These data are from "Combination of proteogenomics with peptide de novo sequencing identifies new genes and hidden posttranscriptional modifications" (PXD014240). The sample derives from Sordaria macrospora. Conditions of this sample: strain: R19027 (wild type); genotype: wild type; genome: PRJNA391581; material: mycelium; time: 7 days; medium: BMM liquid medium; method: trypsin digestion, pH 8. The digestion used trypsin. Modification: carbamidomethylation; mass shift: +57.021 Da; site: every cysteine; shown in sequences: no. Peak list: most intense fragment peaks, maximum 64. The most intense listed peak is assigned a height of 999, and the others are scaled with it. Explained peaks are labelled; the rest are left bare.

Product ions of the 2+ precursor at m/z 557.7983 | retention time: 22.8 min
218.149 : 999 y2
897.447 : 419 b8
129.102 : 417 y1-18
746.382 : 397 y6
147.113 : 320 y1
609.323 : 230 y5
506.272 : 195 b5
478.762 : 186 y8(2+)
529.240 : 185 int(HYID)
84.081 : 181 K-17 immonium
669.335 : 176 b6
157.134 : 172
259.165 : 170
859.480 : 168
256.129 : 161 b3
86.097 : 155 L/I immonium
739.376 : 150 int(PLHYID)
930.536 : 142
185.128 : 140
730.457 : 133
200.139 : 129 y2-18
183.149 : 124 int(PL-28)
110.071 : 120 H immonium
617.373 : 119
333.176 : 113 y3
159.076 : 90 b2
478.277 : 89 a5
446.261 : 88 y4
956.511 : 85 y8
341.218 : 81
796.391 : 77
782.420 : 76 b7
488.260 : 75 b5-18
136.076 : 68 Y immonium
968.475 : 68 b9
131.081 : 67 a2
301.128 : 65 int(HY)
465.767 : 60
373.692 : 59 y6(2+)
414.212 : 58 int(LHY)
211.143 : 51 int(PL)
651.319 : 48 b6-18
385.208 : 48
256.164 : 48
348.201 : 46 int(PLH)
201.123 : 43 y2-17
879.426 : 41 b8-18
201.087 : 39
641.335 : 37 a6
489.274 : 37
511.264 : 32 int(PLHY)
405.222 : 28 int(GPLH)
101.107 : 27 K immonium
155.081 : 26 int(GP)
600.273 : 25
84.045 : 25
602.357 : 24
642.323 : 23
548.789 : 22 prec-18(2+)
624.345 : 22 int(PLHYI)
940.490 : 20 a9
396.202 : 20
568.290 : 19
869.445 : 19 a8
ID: TGPLHYIDAK [99%]
Formula: C51H79N13O15
Theoretical neutral mass: 1113.5819 Da
Explained intensity: 79%
Bonds covered: 8 of 9
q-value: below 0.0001
Protein match: Nuclease S1 (SMACR_01596, A0A8S8ZWP7)
Observed mass: 1113.582 Da
Peptide ends: one end was not made by the enzyme